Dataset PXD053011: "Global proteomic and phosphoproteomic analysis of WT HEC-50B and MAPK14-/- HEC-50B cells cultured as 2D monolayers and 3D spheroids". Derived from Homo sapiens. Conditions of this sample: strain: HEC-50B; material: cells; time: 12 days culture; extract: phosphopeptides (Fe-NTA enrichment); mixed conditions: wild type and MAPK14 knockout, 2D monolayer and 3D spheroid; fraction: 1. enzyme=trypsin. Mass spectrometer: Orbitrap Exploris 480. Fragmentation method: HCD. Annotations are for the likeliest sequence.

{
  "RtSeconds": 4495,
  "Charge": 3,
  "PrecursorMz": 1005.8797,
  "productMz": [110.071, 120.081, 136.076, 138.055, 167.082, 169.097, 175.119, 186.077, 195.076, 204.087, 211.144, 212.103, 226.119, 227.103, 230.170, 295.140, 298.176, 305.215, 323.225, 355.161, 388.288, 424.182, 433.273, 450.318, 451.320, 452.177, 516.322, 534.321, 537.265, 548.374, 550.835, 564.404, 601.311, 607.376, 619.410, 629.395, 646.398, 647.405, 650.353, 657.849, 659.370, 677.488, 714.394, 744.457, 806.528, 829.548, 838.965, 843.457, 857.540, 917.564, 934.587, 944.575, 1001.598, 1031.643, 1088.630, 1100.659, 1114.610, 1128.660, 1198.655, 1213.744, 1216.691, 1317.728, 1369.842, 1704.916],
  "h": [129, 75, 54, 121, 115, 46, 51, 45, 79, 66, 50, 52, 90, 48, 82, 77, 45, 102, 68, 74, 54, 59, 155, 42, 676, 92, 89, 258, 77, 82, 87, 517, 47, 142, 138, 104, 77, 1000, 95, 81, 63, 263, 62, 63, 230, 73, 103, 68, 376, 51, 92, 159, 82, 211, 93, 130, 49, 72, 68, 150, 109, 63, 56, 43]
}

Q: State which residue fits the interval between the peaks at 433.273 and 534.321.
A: The difference is 101.048, which corresponds to threonine (T), residue mass 101.048.

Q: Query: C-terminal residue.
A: The residue is lysine (K).

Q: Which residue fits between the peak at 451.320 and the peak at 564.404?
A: For a gap of 113.084, the match is leucine or isoleucine (L/I), with residue mass 113.084.

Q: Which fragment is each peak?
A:
| m/z | ion |
|---|---|
| 451.32 | y1 |
| 564.40 | y2 |
| 677.49 | y3 |
| 806.53 | y4 |
| 934.59 | y5 |
| 1031.64 | y6 |
| 516.32 | y6 2+ |
| 433.27 | b1 |
| 534.32 | b2 |
| 647.41 | b3 |
| 744.46 | b4 |
| 857.54 | b5 |
| 944.58 | b6 |
| 1001.60 | b7 |
| 1088.63 | b8 |
| 1216.69 | b9 |
| 1317.73 | b10 |
| 1704.92 | b15 |
| 917.56 | y5-NH3 |
| 1100.66 | y7-H3PO4 |
| 550.84 | y7-H3PO4 2+ |
| 1213.74 | y8-H3PO4 |
| 607.38 | y8-H3PO4 2+ |
| 1369.84 | y10-H3PO4 |
| 629.40 | b3-H2O |
| 619.41 | a3 |
| 829.55 | a5 |
| 211.14 | int(LP) |
| 226.12 | int(PQ) |
| 298.18 | int(PIS) |
| 355.16 | int(PQE) |
| 305.22 | whole tag |

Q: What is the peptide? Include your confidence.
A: {"(tmtpro)-QTLPISGSQTGSSGVIS(ph)PQELLK(tmtpro)": "near certain"}

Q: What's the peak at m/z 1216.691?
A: The peak at m/z 1216.691 is the ion b9, which here means the first 9 residues (QTLPISGSQ), charge 1+.